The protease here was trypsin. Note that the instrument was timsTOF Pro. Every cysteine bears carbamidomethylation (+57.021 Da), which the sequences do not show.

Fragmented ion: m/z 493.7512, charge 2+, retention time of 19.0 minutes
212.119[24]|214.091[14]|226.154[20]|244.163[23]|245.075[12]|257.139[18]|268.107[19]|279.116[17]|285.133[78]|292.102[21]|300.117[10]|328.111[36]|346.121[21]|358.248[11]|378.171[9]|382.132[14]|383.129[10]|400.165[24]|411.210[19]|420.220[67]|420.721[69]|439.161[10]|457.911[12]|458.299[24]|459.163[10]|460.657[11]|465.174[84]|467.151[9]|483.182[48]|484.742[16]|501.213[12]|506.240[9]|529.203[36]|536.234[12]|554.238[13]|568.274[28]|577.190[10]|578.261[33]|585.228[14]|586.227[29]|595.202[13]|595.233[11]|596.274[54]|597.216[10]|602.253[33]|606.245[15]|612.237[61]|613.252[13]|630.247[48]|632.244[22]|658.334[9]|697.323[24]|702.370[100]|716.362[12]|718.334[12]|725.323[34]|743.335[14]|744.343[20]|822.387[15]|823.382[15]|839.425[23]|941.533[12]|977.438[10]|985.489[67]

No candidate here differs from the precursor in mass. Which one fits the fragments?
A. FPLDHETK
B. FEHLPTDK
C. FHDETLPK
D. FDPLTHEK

C = FHDETLPK. Matched b and y ions stand at 2 for A, 2 for B, 10 for C and 2 for D.

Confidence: very strong, 99%
Assigned peaks:
- y2-H2O, 226.154
- y2, 244.163
- a2, 257.139
- b2, 285.133
- b3, 400.165
- y7-H2O(2+), 411.210
- y7(2+), 420.220
- y7(2+) 13C, 420.721
- y4, 458.299
- internal-HDET, 483.182
- p-H2O(2+), 484.742
- a4, 501.213
- b4, 529.203
- a5, 602.253
- b5-H2O, 612.237
- b5, 630.247
- y6, 702.370
- b6-H2O, 725.323
- b6, 743.335
- b7-H2O, 822.387
- y7, 839.425